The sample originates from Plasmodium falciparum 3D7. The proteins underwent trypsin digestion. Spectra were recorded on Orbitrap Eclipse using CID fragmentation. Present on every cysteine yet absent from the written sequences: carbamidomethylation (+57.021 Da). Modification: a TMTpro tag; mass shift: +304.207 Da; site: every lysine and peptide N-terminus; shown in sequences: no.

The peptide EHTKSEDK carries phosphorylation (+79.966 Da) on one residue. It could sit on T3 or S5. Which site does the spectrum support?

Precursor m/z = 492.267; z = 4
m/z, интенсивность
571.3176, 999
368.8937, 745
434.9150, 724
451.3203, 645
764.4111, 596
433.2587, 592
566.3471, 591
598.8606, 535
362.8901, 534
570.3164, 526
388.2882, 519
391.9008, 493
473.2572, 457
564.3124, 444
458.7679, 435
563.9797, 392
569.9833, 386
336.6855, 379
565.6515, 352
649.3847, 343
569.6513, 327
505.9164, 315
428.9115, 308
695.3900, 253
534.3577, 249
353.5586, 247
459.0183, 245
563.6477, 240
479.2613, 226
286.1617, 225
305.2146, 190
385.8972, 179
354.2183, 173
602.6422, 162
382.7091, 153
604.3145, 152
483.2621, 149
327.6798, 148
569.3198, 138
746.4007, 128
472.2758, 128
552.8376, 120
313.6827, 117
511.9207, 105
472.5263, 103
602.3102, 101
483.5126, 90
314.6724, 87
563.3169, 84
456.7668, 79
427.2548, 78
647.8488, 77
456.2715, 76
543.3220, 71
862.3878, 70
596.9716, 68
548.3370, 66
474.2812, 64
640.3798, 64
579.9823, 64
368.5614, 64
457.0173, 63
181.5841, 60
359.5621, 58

For b3^2 at 336.6855, b4^3 at 368.8937 and b4^2 at 552.8376, S5 gives a match and placement on T3 gives none. The modification resides on S5; written in full, EHTKS(ph)EDK.

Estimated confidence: secure
Fragment matches: {"451.3203": "y1 +K", "566.3471": "y2 +D", "695.3900": "y3 +E", "862.3878": "y4 +S(ph)", "647.8488": "y5^2 +K", "571.3176": "b2 +EH", "286.1617": "b2^2", "336.6855": "b3^2 +T", "552.8376": "b4^2 +K", "368.8937": "b4^3", "505.9164": "b7^3 +S(ph)ED", "548.3370": "y2-H2O", "764.4111": "y4-H3PO4", "382.7091": "y4-H3PO4^2", "598.8606": "y5-H3PO4^2", "649.3847": "y6-H3PO4^2", "327.6798": "b3-H2O^2", "543.3220": "a2", "305.2146": "intact tag"}